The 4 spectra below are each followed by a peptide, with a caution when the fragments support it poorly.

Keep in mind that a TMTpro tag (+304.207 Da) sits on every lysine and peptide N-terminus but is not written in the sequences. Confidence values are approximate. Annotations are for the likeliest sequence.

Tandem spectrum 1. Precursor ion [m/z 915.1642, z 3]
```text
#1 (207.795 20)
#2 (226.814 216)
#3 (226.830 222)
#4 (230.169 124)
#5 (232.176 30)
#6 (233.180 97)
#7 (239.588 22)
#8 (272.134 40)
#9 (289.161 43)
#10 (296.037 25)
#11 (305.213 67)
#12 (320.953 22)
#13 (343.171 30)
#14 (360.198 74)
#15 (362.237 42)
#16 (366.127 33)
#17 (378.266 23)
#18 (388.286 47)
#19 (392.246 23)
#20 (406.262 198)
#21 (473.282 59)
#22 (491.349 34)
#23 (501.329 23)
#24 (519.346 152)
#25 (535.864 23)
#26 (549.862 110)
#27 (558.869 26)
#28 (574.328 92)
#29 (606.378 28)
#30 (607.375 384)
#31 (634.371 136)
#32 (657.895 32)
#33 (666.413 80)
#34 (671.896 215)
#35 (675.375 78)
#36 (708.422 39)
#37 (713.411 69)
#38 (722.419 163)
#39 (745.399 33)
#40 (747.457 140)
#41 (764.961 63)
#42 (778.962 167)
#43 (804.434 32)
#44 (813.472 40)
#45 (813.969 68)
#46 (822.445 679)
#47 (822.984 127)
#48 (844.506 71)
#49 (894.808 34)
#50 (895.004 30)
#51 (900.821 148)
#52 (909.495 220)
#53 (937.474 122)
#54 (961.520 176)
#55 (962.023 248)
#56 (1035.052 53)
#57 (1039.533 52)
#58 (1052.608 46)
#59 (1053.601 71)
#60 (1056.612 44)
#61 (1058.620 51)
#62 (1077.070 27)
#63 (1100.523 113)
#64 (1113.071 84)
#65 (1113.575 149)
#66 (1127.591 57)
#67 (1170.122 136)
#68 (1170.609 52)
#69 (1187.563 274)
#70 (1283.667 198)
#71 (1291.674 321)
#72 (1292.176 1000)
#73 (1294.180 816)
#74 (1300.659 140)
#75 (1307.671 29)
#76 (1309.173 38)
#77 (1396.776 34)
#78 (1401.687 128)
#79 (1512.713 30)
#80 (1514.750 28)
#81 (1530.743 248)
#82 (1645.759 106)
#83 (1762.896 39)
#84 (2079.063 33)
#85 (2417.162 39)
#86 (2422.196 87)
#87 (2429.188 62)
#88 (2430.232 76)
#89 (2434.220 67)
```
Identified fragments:
289.161: y2 +NR
360.198: y3 +A
473.282: y4 +L
574.328: y5 +T
675.375: y6 +T
822.445: y7 +F
937.474: y8 +D
1100.523: y9 +Y
1187.563: y10 +S
1300.659: y11 +L
1401.687: y12 +T
1530.743: y13 +E
1645.759: y14 +D
1039.533: y15 2+ +K
1113.071: y16 2+ +F
406.262: b1 +T
519.346: b2 +I
666.413: b3 +F
549.862: b4 2+ +K
607.375: b5 2+ +D
671.896: b6 2+ +E
722.419: b7 2+ +T
778.962: b8 2+ +L
961.520: b11 2+ +SYD
1035.052: b12 2+ +F
272.134: y2-NH3
343.171: y3-NH3
804.434: y7-H2O
1512.713: y13-H2O
501.329: b2-H2O
713.411: b7-H2O 2+
813.472: b9-H2O 2+
813.969: b9-NH3 2+
895.004: b10-H2O 2+
1077.070: b13-NH3 2+
1127.591: b14-NH3 2+
378.266: a1
491.349: a2
909.495: precursor-NH3 3+
366.127: int. SYD
305.213: intact tag
962.023: b11 2+ isotope
1113.575: y16 2+ isotope
Top hit: TIFKDETLSYDFTTLANR (almost certain, 99%)
Mods: only the fixed ones
Calculated monoisotopic mass: 2742.4725 Da
Bond coverage: 16 of 17
Residues the ladder does not order: N17-R18

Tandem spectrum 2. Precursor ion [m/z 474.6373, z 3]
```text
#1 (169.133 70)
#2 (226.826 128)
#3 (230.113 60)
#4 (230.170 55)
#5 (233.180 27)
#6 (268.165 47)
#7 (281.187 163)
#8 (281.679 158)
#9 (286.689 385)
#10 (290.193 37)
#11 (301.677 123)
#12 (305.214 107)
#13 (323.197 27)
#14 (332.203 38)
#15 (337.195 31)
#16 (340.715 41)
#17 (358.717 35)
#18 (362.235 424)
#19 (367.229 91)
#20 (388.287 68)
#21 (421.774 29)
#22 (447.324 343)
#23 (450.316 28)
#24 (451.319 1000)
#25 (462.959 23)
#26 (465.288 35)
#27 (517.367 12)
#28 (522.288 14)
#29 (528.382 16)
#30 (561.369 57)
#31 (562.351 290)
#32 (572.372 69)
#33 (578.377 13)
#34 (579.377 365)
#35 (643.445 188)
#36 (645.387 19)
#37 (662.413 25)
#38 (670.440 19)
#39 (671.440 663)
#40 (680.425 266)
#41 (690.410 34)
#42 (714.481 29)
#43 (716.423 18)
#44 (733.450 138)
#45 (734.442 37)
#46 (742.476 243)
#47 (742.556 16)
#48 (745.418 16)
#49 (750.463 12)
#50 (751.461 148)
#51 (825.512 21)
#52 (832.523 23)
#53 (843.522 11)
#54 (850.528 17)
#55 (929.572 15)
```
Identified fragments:
451.319: y1 +K
579.377: y2 +Q
290.193: y2 2+
680.425: y3 +T
340.715: y3 2+
751.461: y4 +A
850.528: y5 +V
362.235: b1 +G
572.372: b3 +IP
671.440: b4 +V
742.476: b5 +A
843.522: b6 +T
561.369: y2-H2O
562.351: y2-NH3
281.679: y2-NH3 2+
662.413: y3-H2O
332.203: y3-NH3 2+
733.450: y4-H2O
734.442: y4-NH3
367.229: y4-H2O 2+
832.523: y5-H2O
929.572: y6-H2O
465.288: y6-H2O 2+
825.512: b6-H2O
447.324: a2
643.445: a4
714.481: a5
230.113: int. TQ
268.165: int. PVA
305.214: intact tag
Top hit: GIPVATQK (almost certain, 99%)
Mods: only the fixed ones
Calculated monoisotopic mass: 1420.8899 Da
Bond coverage: 6 of 7
Residues the ladder does not order: I2-P3

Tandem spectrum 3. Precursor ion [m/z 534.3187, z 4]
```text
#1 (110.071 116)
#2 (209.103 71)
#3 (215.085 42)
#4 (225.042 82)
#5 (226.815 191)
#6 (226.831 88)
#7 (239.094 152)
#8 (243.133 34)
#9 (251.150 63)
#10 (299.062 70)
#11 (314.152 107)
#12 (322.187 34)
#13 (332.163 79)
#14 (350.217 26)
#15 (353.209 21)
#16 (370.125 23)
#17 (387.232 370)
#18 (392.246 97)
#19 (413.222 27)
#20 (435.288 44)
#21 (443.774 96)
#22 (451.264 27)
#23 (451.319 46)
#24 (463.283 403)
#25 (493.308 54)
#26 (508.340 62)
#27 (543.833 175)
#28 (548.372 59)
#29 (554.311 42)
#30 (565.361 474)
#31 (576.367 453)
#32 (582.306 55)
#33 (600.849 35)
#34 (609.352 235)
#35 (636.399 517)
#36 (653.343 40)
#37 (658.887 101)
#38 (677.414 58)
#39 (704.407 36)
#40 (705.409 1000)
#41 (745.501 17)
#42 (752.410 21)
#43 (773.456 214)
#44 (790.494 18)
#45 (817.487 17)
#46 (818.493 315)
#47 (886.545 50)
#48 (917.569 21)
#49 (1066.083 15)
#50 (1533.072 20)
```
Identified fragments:
451.319: y1 +K
508.340: y2 +G
565.361: y3 +G
636.399: y4 +A
773.456: y5 +H
387.232: y5 2+
886.545: y6 +L
443.774: y6 2+
493.308: y7 2+ +V
543.833: y8 2+ +T
609.352: y9 2+ +M
658.887: y10 2+ +V
392.246: b1 +S
463.283: b2 +A
576.367: b3 +L
705.409: b4 +E
818.493: b5 +L
917.569: b6 +V
435.288: a2
548.372: a3
677.414: a4
790.494: a5
209.103: int. HA
243.133: int. LE
251.150: int. LH
314.152: int. VMT-H2O
322.187: int. LHA
332.163: int. VMT
350.217: int. VLH
451.264: int. TVLH
110.071: H immonium
Top hit: SALELVMTVLHAGGK (about even, 50%); else SALEIVMTVLHAGGK (about even, 50%)
The I/L forms fit the peaks equally well.

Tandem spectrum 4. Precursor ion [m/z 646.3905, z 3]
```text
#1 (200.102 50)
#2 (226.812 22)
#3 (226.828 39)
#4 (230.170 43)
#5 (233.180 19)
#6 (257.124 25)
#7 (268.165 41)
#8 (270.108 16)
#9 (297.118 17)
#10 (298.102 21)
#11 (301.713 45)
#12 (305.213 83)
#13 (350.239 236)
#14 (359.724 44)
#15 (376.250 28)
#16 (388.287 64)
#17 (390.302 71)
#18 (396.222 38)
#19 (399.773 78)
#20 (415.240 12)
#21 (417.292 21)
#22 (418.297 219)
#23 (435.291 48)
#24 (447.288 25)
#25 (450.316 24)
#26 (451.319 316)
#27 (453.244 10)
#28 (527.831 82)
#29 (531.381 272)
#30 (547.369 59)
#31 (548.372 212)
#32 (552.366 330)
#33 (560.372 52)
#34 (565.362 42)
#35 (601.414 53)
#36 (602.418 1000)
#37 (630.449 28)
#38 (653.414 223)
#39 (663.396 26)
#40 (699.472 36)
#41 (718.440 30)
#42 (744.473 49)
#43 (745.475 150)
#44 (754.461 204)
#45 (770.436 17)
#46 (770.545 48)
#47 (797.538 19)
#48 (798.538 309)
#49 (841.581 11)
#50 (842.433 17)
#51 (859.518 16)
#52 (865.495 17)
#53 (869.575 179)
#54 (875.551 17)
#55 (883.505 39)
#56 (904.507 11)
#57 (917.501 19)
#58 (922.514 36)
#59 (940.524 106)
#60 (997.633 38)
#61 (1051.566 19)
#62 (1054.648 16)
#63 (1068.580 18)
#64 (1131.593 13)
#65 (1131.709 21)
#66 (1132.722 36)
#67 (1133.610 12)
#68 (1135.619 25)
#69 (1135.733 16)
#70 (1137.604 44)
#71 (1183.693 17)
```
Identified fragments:
451.319: y1 +K
552.366: y2 +T
653.414: y3 +T
754.461: y4 +T
883.505: y5 +E
940.524: y6 +G
1068.580: y7 +Q
418.297: b1 +I
531.381: b2 +L
602.418: b3 +A
699.472: b4 +P
798.538: b5 +V
869.575: b6 +A
997.633: b7 +Q
1054.648: b8 +G
1183.693: b9 +E
865.495: y5-H2O
922.514: y6-H2O
390.302: a1
770.545: a5
841.581: a6
200.102: int. AQ
257.124: int. AQG
268.165: int. APV
396.222: int. PVAQ
453.244: int. PVAQG
305.213: intact tag
Top hit: ILAPVAQGETTTK (almost certain, 99%)
Mods: only the fixed ones
Calculated monoisotopic mass: 1936.1490 Da
Bond coverage: 12 of 12
Residues the ladder does not order: none

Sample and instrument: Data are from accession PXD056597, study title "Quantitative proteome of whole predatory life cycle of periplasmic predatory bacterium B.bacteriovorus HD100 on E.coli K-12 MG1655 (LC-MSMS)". Source organism: Bdellovibrio bacteriovorus HD100. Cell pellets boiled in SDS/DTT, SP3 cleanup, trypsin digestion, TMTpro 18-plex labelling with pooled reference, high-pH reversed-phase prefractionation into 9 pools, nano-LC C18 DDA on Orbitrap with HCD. Digestion of the proteins employed trypsin. The instrument was Orbitrap Fusion Lumos.